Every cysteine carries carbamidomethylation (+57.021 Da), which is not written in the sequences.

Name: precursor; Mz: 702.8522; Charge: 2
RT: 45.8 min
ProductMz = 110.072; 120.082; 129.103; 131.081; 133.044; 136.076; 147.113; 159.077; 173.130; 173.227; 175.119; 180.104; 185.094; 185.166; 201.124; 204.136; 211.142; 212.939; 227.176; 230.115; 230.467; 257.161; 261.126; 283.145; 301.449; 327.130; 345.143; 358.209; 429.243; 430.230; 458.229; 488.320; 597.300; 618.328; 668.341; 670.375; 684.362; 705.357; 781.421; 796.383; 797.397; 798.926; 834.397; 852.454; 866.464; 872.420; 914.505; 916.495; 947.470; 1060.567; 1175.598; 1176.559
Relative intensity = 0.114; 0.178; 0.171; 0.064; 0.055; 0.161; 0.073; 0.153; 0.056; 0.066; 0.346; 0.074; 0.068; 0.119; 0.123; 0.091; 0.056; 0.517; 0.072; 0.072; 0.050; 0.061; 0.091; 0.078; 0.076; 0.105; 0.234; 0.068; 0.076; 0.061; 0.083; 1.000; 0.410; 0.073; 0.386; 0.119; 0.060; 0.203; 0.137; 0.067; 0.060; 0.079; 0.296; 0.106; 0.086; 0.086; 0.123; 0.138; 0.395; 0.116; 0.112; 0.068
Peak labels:
- y8, 947.470
- y1, 175.119
- y7, 834.397
- b4, 345.143
- y6, 705.357
- b2, 159.077
- y9, 1060.567
- y10, 1175.598
- b4-H2O, 327.130
- b5, 458.229
- y5, 618.328
- b3, 230.115
- a2, 131.081
- a5, 430.230
Peptide call: SAADILESTQVDR
Probability: 99%
PTMs: none | Formula: C57H97N17O24 | Calculated mass: 1403.6892 Da | Mass error: +0.4 ppm | Explained intensity: 30% | Cleavages seen: 8 of 12 | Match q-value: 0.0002 | Protein: Ecm29 proteasome adaptor and scaffold (ecpas, B8A5L1) | Order not shown by the fragments: S1-A2, T9-D12

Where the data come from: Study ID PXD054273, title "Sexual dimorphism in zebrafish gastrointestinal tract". The biological material was derived from Danio rerio. The sample: material: gastrointestinal tract. Protease: trypsin. Recorded with HCD fragmentation (instrument: Q Exactive HF).